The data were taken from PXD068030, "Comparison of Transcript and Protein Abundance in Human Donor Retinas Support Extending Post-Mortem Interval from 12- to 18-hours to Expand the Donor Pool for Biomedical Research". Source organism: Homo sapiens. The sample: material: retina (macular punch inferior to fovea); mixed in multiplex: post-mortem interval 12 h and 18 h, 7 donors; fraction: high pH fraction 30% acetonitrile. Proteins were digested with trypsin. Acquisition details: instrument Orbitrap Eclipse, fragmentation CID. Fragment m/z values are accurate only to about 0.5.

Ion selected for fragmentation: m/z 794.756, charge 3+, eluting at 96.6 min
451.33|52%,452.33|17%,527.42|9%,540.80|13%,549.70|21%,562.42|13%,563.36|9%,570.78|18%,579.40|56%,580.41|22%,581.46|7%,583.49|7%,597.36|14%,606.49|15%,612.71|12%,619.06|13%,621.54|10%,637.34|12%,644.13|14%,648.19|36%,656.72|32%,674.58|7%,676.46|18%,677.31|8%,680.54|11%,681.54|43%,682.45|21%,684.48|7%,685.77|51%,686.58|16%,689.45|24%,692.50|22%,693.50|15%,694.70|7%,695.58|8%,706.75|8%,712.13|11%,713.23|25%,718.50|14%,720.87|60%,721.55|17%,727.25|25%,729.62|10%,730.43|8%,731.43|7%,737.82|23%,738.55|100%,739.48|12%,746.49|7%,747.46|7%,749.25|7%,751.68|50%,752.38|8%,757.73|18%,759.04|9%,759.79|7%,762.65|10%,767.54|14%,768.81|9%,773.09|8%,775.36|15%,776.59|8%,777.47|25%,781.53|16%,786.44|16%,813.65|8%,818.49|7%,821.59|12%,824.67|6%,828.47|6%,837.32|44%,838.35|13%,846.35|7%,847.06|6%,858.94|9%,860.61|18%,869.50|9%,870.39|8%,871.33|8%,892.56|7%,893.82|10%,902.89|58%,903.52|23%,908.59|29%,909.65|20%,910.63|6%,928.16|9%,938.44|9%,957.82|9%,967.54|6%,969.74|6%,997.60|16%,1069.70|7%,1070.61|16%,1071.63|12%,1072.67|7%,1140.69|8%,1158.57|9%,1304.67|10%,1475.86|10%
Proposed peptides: {"[+304.2071]-N[+0.9840]DFMGSLSFGISELQK[+304.2071]": "95%"}
Molecular formula: C94[13C]14H170N20[15N]4O33S | Matched intensity: 28% | Protein: Protein kinase C beta type (PRKCB, P05771) | Location: 253-268 | Taxon: Homo sapiens
Interpreted peaks:
* 902.89 = b14++
* 579.40 = y2
* 451.33 = y1
* 681.54 = b10++
* 656.72 = y9++
* 908.59 = y5
* 737.82 = b11++
* 692.50 = y3
* 580.41 = y2 isotope
* 909.65 = y5 isotope
* 452.33 = y1 isotope
* 781.53 = b12++
* 1070.61 = b7
* 562.42 = y2-NH3
* 821.59 = y4
* 1071.63 = b7 isotope
* 1304.67 = b9
* 674.58 = y3-H2O